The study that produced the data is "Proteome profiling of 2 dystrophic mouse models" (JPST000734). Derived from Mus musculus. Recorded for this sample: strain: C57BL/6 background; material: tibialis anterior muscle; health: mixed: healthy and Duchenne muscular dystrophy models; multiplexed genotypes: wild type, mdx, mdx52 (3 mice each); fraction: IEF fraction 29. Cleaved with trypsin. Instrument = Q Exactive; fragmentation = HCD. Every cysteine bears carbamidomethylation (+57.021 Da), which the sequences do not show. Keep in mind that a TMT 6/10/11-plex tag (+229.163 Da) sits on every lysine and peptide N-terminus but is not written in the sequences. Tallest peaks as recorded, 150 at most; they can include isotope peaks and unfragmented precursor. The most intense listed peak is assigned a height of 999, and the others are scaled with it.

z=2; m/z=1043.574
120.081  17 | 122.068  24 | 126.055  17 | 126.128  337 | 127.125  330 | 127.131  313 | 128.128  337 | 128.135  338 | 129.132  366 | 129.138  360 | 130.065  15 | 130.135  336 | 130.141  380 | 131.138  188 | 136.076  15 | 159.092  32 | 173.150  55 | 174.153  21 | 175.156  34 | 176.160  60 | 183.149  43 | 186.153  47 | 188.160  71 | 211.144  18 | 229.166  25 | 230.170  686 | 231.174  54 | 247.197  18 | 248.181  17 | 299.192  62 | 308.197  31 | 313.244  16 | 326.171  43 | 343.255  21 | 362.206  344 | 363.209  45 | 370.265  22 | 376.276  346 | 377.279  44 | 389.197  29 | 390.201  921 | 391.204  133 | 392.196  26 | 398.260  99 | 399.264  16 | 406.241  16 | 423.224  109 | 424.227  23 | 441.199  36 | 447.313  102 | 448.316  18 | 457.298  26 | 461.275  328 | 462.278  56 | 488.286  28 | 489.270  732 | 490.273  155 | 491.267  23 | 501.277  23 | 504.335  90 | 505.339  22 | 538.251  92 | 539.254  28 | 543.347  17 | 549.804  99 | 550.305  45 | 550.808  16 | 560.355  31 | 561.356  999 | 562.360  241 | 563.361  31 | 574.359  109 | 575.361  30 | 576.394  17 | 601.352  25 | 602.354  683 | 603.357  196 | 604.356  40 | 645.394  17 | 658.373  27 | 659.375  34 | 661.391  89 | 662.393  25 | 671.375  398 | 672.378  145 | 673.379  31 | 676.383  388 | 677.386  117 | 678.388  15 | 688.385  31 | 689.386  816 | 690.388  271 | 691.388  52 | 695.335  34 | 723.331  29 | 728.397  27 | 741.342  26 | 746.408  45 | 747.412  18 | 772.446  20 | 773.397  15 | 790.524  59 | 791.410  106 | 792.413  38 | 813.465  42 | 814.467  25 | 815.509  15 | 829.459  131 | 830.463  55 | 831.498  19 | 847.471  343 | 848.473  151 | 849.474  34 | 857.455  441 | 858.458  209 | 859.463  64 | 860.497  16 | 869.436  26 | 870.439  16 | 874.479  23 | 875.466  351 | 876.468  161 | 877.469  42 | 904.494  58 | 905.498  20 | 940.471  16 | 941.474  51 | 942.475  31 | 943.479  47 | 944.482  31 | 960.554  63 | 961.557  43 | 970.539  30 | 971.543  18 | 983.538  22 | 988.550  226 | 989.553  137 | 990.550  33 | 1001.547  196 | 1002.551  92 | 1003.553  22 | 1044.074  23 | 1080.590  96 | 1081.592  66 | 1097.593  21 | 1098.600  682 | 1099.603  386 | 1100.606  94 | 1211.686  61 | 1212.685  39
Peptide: CVLSWLPPLDDGGAK [near certain]
PTMs: only the fixed ones
Formula: C89[13C]8H154N20[15N]2O26S
Matched intensity: 90%
Backbone bonds with an ion: 14 of 14
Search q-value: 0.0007
Source protein: Titin (Ttn, A2ASS6)
Taxon: Mus musculus
Residues the ladder does not order: none
Assigned peaks: 561.356 y4; 390.201 b1; 689.386 b4; 489.270 b2; 230.170 intact tag; 602.354 b3; 1098.600 y9; 857.455 b5-H2O; 671.375 b4-H2O; 676.383 y5; 1099.603 y9 M+1; 130.141 tag reporter; 129.132 tag reporter; 129.138 tag reporter; 875.466 b5; 376.276 y1; 362.206 a1; 847.471 a5; 128.135 tag reporter; 126.128 tag reporter; 128.128 tag reporter; 130.135 tag reporter; 127.125 tag reporter; 461.275 a2; 127.131 tag reporter; 690.388 b4 M+1; 562.360 y4 M+1; 988.550 b6; 858.458 b5-H2O M+1; 603.357 b3 M+1; 1001.547 y8; 131.138 tag reporter; 876.468 b5 M+1; 490.273 b2 M+1; 848.473 a5 M+1; 672.378 b4-H2O M+1; 989.553 b6 M+1; 391.204 b1 M+1; 677.386 y5 M+1; 574.359 a3; 423.224 int. PPLD; 791.410 y6; 447.313 y2; 549.804 y9++; 1080.590 y9-H2O; 1100.606 y9 M+2; 1002.551 y8 M+1; 538.251 int. PPLDD; 504.335 y3; 661.391 a4; 1081.592 y9-H2O M+1; 859.463 b5-H2O M+2; 960.554 a6; 1211.686 y10; 904.494 y7; 462.278 a2 M+1; 231.174 intact tag M+1; 691.388 b4 M+2; 363.209 a1 M+1; 550.305 y9++ M+1; 377.279 y1 M+1; 183.149 int. LP-CO; 961.557 a6 M+1; 326.171 int. PLD; 877.469 b5 M+2; 604.356 b3 M+2; 1212.685 y10 M+1; 792.413 y6 M+1; 441.199 int. PLDD; 849.474 a5 M+2; 990.550 b6 M+2; 159.092 immonium W; 308.197 int. LPP; 563.361 y4 M+2; 673.379 b4-H2O M+2; 575.361 a3 M+1; 970.539 b6-H2O; 539.254 int. PPLDD M+1; 658.373 y5-H2O; 662.393 a4 M+1; 501.277 y8++; 424.227 int. PPLD M+1; 1003.553 y8 M+2; 983.538 y8-H2O; 505.339 y3 M+1; 905.498 y7 M+1; 971.543 b6-H2O M+1; 211.144 int. LP; 448.316 y2 M+1; 543.347 y4-H2O; 550.808 y9++ M+2; 773.397 y6-H2O; 678.388 y5 M+2